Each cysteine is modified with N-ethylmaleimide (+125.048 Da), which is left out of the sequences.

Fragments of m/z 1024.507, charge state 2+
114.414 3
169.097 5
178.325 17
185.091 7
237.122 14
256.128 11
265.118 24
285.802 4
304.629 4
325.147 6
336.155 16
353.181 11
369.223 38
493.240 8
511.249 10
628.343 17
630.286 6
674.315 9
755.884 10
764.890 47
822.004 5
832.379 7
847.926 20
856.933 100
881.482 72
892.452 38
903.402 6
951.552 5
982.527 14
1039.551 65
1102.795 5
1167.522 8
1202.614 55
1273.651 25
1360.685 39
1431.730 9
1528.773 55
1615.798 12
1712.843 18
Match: TYAPSPASAYGTPGVSATPPR
Posterior probability: 0.99
Intensity explained: 90%
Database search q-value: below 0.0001
Peptide ends: one end was not made by the enzyme
Ions assigned: 169.097 [AP internal], 185.091 [PS internal], 237.122 [a(2)+], 256.128 [APS internal], 265.118 [b(2)+], 336.155 [b(3)+], 353.181 [APSP internal], 369.223 [y(3)+], 511.249 [PSPASA internal], 628.343 [y(6)+], 755.884 [y(16)-H2O++], 764.890 [y(16)++], 847.926 [y(18)-H2O++], 856.933 [y(18)++], 881.482 [y(9)+], 892.452 [y(19)++], 982.527 [y(10)+], 1039.551 [y(11)+], 1167.522 [b(12)+], 1202.614 [y(12)+], 1273.651 [y(13)+], 1360.685 [y(14)+], 1431.730 [y(15)+], 1528.773 [y(16)+], 1615.798 [y(17)+], 1712.843 [y(18)+]

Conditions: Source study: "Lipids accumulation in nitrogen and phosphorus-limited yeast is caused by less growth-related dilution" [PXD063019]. The study covers Yarrowia lipolytica and Rhodotorula toruloides. Experimental condition: strain: IFO0880; material: cells; method: label-free data-dependent acquisition, Orbitrap Fusion Lumos. Proteins were cut into peptides with trypsin. Peptide fragmentation: HCD.